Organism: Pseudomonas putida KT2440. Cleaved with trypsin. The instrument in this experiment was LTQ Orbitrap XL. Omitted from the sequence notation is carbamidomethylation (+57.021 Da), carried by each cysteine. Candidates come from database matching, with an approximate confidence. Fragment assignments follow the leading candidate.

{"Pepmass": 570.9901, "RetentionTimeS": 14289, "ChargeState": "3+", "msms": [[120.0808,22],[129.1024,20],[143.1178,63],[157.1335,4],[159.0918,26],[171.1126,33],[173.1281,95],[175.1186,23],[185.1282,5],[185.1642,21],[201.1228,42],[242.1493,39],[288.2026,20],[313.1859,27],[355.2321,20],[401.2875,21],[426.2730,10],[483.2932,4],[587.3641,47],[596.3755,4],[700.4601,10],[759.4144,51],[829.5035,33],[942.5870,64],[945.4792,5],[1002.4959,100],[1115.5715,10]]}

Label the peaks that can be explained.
{"175.1186": "y1", "288.2026": "y2", "401.2875": "y3", "587.3641": "y4", "759.4144": "y6", "945.4792": "y8", "1002.4959": "y9", "1115.5715": "y10", "171.1126": "b2", "242.1493": "b3", "355.2321": "b4", "483.2932": "b5", "596.3755": "b6", "143.1178": "a2", "157.1335": "int(AL-CO)", "185.1282": "int(AL)", "313.1859": "int(ALQ)", "426.2730": "int(ALQL)", "159.0918": "Imm-W"}

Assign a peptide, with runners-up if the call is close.
#1 AVALQLLGGEGDWLLR | 99%

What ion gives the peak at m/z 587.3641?
m/z 587.3641 is due to y4, that is, the last 4 residues (WLLR), charge 1+.

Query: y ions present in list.
y1, y2, y3, y4, y6, y8, y9 and y10.

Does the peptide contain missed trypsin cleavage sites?
Missed cleavages: none.